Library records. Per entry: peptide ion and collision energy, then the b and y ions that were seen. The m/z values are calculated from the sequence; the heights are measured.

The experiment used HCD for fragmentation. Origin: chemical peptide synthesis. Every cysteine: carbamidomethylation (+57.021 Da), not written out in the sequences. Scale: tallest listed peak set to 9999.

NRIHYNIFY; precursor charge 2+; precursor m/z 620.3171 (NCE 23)
(182.081 711) y1
(271.151 183) b2
(329.150 2697) y2
(342.682 90) b5(2+)
(384.235 318) b3
(399.704 3962) b6(2+)
(456.246 9999) b7(2+)
(521.294 1236) b4
(529.780 6635) b8(2+)
(556.277 181) y4
(684.358 785) b5
(719.340 232) y5
(798.401 806) b6
(856.399 169) y6
(911.485 2685) b7
(969.483 96) y7
(1058.553 575) b8

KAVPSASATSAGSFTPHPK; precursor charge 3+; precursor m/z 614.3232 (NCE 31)
(147.113 319) y1
(200.139 465) b2
(244.166 3581) y2
(290.166 132) y5(2+)
(299.208 3449) b3
(321.184 277) b7(2+)
(356.703 369) b8(2+)
(363.700 334) y6(2+)
(381.224 1130) y3
(407.216 963) y7(2+)
(407.227 963) b9(2+)
(435.727 912) y8(2+)
(450.743 116) b10(2+)
(471.246 796) y9(2+)
(478.277 4431) y4
(514.762 940) y10(2+)
(514.772 940) b12(2+)
(554.330 948) b6
(558.288 141) b13(2+)
(565.285 324) y11(2+)
(579.325 2729) y5
(641.362 1537) b7
(682.346 124) b15(2+)
(712.399 3032) b8
(723.355 105) y15(2+)
(726.393 2861) y6
(771.881 2033) y16(2+)
(799.402 415) b17(2+)
(813.425 3977) y7
(813.446 3977) b9
(821.415 470) y17(2+)
(870.447 9999) y8
(900.479 1669) b10
(941.484 2776) y9
(971.516 561) b11
(1028.516 3020) y10
(1028.537 3020) b12
(1115.569 470) b13
(1129.564 848) y11
(1200.601 138) y12
(1287.633 96) y13

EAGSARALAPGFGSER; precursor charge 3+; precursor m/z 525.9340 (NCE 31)
(175.119 547) y1
(201.087 481) b2
(298.145 320) y5(2+)
(304.162 129) y2
(375.182 9999) y7(2+)
(378.704 56) b8(2+)
(391.194 378) y3
(410.701 467) y8(2+)
(448.215 2580) y4
(462.749 71) b10(2+)
(580.812 230) y11(2+)
(595.283 2154) y5
(616.331 509) y12(2+)
(643.316 194) b7
(652.305 4653) y6
(659.847 436) y13(2+)
(688.357 4021) y14(2+)
(723.876 903) y15(2+)
(749.358 4987) y7
(756.400 440) b8
(820.395 559) y8
(827.437 1855) b9
(981.511 144) b11

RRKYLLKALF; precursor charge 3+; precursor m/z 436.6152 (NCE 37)
(157.108 270) b2(2+)
(166.086 7533) y1
(221.156 257) b3(2+)
(279.170 726) y2
(302.688 352) b4(2+)
(313.210 272) b2
(359.230 1235) b5(2+)
(415.772 2800) b6(2+)
(479.819 9999) b7(2+)
(498.318 1021) y8(2+)
(515.338 4719) b8(2+)
(571.880 790) b9(2+)
(604.368 261) b4
(717.452 630) b5
(830.536 984) b6

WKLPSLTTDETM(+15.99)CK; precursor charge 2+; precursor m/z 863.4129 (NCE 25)
(147.113 172) y1
(307.143 284) y2
(315.182 3750) b2
(428.266 6147) b3
(454.179 144) y3
(555.227 377) y4
(612.350 149) b5
(649.784 743) y11(2+)
(684.269 489) y5
(706.326 2375) y12(2+)
(725.434 447) b6
(770.373 696) y13(2+)
(799.296 184) y6
(826.482 134) b7
(900.344 436) y7
(927.530 104) b8
(1001.391 951) y8
(1042.557 328) b9
(1114.475 236) y9
(1171.599 171) b10
(1201.508 438) y10
(1298.560 9999) y11
(1411.644 3408) y12

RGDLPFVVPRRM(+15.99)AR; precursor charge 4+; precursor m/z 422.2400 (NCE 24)
(175.119 147) y1
(246.156 246) y2
(268.154 127) y6(3+)
(270.150 1616) b5(2+)
(329.157 4643) b3
(334.199 310) y8(3+)
(393.219 1075) b7(2+)
(401.727 1874) y6(2+)
(415.573 5131) y10(3+)
(431.923 1094) b11(3+)
(442.241 9999) b4
(442.753 1025) b8(2+)
(451.261 1940) y7(2+)
(453.268 1930) y11(3+)
(480.935 162) b12(3+)
(500.795 4973) y8(2+)
(510.617 1065) y13(3+)
(569.330 147) b10(2+)
(574.329 3288) y9(2+)
(622.856 1383) y10(2+)
(686.362 1220) b6
(765.422 149) y13(2+)
(785.430 420) b7

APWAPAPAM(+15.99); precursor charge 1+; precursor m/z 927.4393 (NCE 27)
(166.053 1885) y1
(169.097 675) b2
(237.090 326) y2
(334.143 7831) y3
(355.176 2303) b3
(405.180 338) y4
(426.214 2900) b4
(502.233 9999) y5
(523.266 1168) b5
(573.270 2357) y6
(594.303 4963) b6
(691.356 303) b7
(759.349 253) y7
(856.402 396) y8

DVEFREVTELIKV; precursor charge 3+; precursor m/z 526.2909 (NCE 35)
(118.086 1226) y1
(215.103 5268) b2
(236.678 203) y4(2+)
(246.181 9887) y2
(344.145 620) b3
(351.723 193) y6(2+)
(359.265 1714) y3
(472.349 1437) y4
(543.830 402) y9(2+)
(601.392 1297) y5
(617.364 3469) y10(2+)
(647.315 223) b5
(681.885 9999) y11(2+)
(702.440 1704) y6
(776.357 1889) b6
(1105.516 611) b9
(1218.600 182) b10

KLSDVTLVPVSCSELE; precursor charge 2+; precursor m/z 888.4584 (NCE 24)
(148.060 174) y1
(242.186 45) b2
(261.145 964) y2
(329.218 48) b3
(390.187 76) y3
(428.761 22) b8(2+)
(444.245 81) b4
(477.219 131) y4
(477.287 25) b9(2+)
(526.821 34) b10(2+)
(543.314 476) b5
(570.337 49) b11(2+)
(637.250 187) y5
(644.361 275) b6
(650.352 50) b12(2+)
(693.869 99) b13(2+)
(724.282 515) y6
(757.445 1322) b7
(758.390 480) b14(2+)
(814.932 431) b15(2+)
(823.350 48) y7
(856.514 9999) b8
(920.403 7738) y8
(953.567 66) b9
(1019.471 705) y9
(1052.635 601) b10
(1132.555 46) y10
(1139.667 147) b11
(1233.603 65) y11
(1299.698 101) b12
(1386.730 48) b13
(1515.772 53) b14